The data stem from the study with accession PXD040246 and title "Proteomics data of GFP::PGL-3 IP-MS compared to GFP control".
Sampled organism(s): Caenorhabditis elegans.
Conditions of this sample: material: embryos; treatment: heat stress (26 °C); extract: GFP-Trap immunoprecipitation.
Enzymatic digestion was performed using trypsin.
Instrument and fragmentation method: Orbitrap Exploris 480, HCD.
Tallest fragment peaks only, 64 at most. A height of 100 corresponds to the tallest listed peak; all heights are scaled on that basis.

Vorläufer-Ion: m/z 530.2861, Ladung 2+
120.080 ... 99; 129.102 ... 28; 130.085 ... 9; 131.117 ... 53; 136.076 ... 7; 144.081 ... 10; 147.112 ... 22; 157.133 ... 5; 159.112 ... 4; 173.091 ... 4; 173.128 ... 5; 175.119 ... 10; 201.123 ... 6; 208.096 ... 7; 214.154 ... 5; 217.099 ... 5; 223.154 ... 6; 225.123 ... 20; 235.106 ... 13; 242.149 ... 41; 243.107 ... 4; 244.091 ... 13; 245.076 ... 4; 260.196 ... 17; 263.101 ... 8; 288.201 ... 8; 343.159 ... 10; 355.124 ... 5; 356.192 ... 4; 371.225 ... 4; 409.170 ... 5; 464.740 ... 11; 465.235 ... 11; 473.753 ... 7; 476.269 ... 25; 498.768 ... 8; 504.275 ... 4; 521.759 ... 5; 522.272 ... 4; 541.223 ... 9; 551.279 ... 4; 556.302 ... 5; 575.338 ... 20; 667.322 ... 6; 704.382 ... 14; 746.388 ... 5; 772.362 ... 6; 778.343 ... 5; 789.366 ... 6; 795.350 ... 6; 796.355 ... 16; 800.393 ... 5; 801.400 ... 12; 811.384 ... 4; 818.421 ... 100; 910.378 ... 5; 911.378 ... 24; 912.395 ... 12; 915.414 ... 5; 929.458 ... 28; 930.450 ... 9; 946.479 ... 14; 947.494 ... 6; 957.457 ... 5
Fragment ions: {"147.112": "y1", "260.196": "y2", "476.269": "y4", "575.338": "y5", "704.382": "y6", "818.421": "y7", "946.479": "y8", "242.149": "b2", "356.192": "b3", "129.102": "y1-H2O", "130.085": "y1-NH3", "371.225": "y3-H2O", "801.400": "y7-NH3", "929.458": "y8-NH3", "464.740": "y8-H2O^2+", "465.235": "y8-NH3^2+", "225.123": "b2-NH3", "214.154": "a2", "243.107": "internal QN", "244.091": "internal NE", "343.159": "internal NEV"}
Call: LQNEVSELK (0.99)
Modified residues: none | Theoretical neutral mass: 1058.5608 Da | Intensity explained: 49% | Bond coverage: 7 of 8 | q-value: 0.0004 | Protein match: Spindle-defective protein 5 (spd-5, P91349) | Protein positions: 705-713 | Order not shown by the fragments: S6-E7